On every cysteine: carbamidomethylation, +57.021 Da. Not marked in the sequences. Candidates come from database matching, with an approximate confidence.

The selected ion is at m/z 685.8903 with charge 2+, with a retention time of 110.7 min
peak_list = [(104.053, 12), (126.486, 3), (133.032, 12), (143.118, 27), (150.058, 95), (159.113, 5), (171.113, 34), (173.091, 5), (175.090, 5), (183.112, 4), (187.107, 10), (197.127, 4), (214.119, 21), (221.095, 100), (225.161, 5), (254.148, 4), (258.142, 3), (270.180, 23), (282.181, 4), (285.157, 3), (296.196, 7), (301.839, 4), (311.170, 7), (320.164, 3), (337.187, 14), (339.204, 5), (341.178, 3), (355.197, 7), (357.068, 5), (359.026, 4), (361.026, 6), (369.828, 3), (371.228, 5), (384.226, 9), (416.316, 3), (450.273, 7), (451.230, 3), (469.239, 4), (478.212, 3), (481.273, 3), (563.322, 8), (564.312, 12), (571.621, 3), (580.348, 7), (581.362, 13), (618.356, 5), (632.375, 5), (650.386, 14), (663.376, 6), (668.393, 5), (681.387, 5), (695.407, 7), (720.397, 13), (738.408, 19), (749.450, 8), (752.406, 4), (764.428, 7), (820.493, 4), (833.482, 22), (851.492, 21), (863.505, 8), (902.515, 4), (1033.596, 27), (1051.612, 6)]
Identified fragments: 221.095 (y2), 150.058 (y1), 171.113 (b2), 1033.596 (b11-H2O), 143.118 (a2), 270.180 (b3), 833.482 (b9-H2O), 214.119 (int. VN), 851.492 (b9), 738.408 (b8), 720.397 (b8-H2O), 581.362 (int. PVGTIL), 104.053 (imm. M), 187.107 (int. SV), 384.226 (b4), 563.322 (b6-NH3), 311.170 (int. VNP), 355.197 (int. PVGT), 580.348 (b6), 1051.612 (b11), 159.113 (int. SV-CO), 371.228 (int. VGTI), 197.127 (int. PV), 254.148 (int. PVG), 481.273 (b5), 320.164 (y3), 258.142 (int. VGT)
Candidate: GIVNPVGTILSVAM [almost certain]
PTMs: none
Calculated monoisotopic mass: 1369.7639 Da
Bond coverage: 10 of 13
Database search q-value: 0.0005
Residues whose order the peaks leave open: G1-I2, G7-T8, L10-S11

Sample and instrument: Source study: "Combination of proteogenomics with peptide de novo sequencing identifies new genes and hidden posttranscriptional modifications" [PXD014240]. Species: Sordaria macrospora. Sample details: strain: R19027 (wild type); genotype: wild type; genome: PRJNA391581; material: mycelium; time: 7 days; medium: BMM liquid medium; method: trypsin digestion, pH 8. Peptides were generated by digestion with trypsin.